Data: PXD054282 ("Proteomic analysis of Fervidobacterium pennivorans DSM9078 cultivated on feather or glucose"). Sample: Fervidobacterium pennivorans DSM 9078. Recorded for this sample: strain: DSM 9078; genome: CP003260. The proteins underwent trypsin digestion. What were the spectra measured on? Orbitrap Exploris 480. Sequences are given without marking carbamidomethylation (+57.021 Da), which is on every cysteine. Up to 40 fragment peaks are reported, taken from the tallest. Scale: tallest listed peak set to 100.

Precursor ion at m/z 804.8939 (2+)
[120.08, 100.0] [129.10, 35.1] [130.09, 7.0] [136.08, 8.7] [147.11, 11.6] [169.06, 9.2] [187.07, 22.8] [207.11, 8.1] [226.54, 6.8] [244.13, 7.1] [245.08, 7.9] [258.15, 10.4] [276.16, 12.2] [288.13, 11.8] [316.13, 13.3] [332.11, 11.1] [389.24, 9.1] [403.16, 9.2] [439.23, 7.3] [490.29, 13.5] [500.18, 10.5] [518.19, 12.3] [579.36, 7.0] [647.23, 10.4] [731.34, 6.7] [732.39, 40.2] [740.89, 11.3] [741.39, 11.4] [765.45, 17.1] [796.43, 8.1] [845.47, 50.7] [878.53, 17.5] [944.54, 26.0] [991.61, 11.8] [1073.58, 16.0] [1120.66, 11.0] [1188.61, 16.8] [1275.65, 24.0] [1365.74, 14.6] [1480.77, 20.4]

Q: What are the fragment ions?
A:
y1 +K 147.11
y2 +E 276.16
y3 +I 389.24
y4 +T 490.29
y6 +NQ 732.39
y7 +I 845.47
y8 +V 944.54
y9 +E 1073.58
y10 +D 1188.61
y11 +S 1275.65
b2 +EG 187.07
y1-H2O 129.10
y1-NH3 130.09
y2-H2O 258.15
b2-H2O 169.06
b3-H2O 316.13
b4-H2O 403.16
b5-H2O 518.19
b6-H2O 647.23
DE internal 245.08
SDE internal 332.11
immonium F 120.08

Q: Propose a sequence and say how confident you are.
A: EGFSDEVINQTIEK [0.99]